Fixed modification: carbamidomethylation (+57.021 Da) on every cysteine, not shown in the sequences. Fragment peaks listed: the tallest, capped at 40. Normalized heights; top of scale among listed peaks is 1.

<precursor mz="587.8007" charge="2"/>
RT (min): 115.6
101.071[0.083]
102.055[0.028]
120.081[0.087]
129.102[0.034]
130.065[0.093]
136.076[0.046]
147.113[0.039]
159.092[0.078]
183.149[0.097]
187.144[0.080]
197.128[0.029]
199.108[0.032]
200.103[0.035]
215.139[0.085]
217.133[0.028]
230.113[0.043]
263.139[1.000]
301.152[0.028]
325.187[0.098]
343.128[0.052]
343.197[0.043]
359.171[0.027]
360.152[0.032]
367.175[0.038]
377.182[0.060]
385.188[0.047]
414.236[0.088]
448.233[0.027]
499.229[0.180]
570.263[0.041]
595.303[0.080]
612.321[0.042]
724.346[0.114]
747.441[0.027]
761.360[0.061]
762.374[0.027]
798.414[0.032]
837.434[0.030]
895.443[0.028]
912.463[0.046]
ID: ITQAPTWNPF
Posterior probability: 99%
Calculated mass: 1173.5819 Da | Precursor mass error: +4.2 ppm | Bonds covered: 5 of 9 | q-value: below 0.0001 | Neutral mass: 1173.587 Da | Residues the ladder does not order: I1-T2, P5-W7, P9-F10
Explained peaks:
101.071,imm(Q)
120.081,imm(F)
159.092,imm(W)
187.144,a2
197.128,b2-H2O
199.108,int(PT)
200.103,int(QA)
215.139,b2
230.113,int(TQ)
263.139,y2
301.152,int(TQA)
325.187,b3-H2O
343.197,b3
359.171,y3-H2O
360.152,y3-NH3
367.175,int(PTW-H2O)
377.182,y3
385.188,int(PTW)
414.236,b4
499.229,int(PTWN)
595.303,b6-NH3
761.360,y6
798.414,b7
912.463,b8

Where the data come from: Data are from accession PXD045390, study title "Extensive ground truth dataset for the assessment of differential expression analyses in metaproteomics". enzyme=trypsin. Peptides were fragmented with HCD and the spectra were recorded on Orbitrap Exploris 480.